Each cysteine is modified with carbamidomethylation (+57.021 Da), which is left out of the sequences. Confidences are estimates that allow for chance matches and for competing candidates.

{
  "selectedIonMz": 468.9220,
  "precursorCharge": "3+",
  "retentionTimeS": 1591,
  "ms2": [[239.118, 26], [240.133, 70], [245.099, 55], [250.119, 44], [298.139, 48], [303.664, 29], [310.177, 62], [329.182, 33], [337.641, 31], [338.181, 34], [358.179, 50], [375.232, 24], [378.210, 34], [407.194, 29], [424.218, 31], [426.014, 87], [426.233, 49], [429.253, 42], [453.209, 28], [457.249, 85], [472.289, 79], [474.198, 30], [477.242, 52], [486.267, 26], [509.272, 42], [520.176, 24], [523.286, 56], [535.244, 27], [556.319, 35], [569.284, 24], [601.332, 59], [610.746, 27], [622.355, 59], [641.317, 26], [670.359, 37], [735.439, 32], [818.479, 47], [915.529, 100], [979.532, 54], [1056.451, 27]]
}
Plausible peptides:
1. PAEKPM(ox)IVVNYK (99%)
Theoretical neutral mass: 1403.7483 Da; Cleavages seen: 7 of 11; Source protein: Heat shock 70 kDa protein 3 (HSP70-3, O65719); Residues: 101-112; Protein's organism: Arabidopsis thaliana; Cleavage: one end was not made by the enzyme
Annotation: b3 at 298.139 | y2 at 310.177 | AEK internal at 329.182 | PM(ox)I internal at 358.179 | y3-NH3 at 407.194 | y3 at 424.218 | b4 at 426.233 | PM(ox)IV internal at 457.249 | b5 at 523.286 | PM(ox)IVV internal at 556.319 | y5 at 622.355 | PM(ox)IVVN internal at 670.359 | y6 at 735.439 | y7-CH4SO at 818.479 | y8-CH4SO at 915.529 | y8 at 979.532

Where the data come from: Organism: Arabidopsis thaliana. Experimental condition: extract: IgG bead affinity purification, in-gel tryptic digest. Enzyme used for proteolysis: trypsin. Tandem mass spectra were obtained on maXis.